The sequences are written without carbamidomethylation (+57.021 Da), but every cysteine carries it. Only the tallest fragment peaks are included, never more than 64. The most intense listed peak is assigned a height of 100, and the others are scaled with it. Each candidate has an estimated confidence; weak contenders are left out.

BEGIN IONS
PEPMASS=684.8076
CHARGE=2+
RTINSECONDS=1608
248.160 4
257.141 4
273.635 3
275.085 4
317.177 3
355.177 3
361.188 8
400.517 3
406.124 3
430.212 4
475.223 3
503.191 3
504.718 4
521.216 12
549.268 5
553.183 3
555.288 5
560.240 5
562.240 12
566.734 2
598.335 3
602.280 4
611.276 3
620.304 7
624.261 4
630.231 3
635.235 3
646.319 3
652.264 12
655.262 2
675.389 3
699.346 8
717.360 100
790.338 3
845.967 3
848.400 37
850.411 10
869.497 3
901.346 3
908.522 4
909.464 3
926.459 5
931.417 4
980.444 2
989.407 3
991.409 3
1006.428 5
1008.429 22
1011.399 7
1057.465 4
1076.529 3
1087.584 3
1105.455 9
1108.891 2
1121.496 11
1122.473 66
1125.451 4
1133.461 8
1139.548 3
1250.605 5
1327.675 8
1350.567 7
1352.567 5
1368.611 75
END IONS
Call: FVNCMPAWDTK
Confidence in the match: high, 99%
Other candidates: nothing close
Mods: only the fixed ones
Formula: C61H89N15O17S2
Calculated mass: 1367.6002 Da
Intensity explained: 68%
Precursor neutral mass: 1367.601 Da
Order not fixed by the main ion series: T10-K11
Fragment ions: 248.16 (y2) | 549.27 (y4) | 620.30 (y5) | 717.36 (y6) | 848.40 (y7) | 1008.43 (y8) | 504.72 (y8(2+)) | 1122.47 (y9) | 611.28 (y10(2+)) | 361.19 (b3) | 521.22 (b4) | 652.26 (b5) | 1006.43 (b8) | 699.35 (y6-H2O) | 991.41 (y8-NH3) | 1105.46 (y9-NH3) | 635.24 (b5-NH3) | 989.41 (b8-NH3) | 624.26 (a5) | 1368.61 (parent) | 355.18 (internal PAW) | 406.12 (internal NCM)

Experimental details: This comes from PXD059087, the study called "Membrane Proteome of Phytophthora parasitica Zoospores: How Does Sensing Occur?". The sample comes from Phytophthora nicotianae. Sample details: material: zoospore cell body membrane fraction; time: zoospore stage; medium: V8 liquid medium, then 2% water agar for 7 days, zoospores released in water; extract: membrane-enriched (Mem-PER), SDS-PAGE gel band in-gel tryptic digest. Enzyme used for proteolysis: trypsin. The instrument in this experiment was timsTOF Pro.